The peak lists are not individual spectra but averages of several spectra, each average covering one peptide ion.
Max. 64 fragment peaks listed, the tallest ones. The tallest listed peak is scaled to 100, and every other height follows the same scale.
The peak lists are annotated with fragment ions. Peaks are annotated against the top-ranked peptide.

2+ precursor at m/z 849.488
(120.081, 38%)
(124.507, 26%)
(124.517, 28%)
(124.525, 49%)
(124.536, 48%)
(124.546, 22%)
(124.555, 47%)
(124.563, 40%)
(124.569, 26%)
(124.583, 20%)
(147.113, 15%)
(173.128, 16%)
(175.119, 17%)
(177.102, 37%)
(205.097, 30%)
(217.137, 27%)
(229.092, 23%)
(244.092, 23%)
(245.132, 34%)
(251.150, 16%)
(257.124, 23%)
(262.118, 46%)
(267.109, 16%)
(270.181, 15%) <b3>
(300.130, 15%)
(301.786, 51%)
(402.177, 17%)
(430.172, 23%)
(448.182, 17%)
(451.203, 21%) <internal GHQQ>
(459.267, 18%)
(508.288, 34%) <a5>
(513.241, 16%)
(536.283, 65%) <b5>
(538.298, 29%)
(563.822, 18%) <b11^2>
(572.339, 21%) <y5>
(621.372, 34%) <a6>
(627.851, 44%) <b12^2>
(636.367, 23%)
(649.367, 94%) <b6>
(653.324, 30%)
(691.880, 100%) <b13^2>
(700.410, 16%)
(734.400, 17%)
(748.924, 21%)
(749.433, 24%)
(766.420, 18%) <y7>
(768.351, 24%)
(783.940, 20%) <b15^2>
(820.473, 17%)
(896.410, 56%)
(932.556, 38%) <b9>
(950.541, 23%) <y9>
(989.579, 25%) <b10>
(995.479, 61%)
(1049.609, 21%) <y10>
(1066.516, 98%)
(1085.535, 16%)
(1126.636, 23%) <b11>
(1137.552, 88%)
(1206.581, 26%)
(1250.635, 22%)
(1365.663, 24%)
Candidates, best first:
1. LGVEHLVALGHQQIAL 99%
Monoisotopic mass: 1696.9624 Da
Share of listed intensity explained: 30%
Protein: Lactose operon repressor (lacI, P03023)
Protein positions: 169-184
Species: Escherichia coli
Order not fixed by the main ion series: L1-V3, E4-H5, A8-L9, I14-A15

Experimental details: Material from Escherichia coli was analysed. Fragmented by HCD.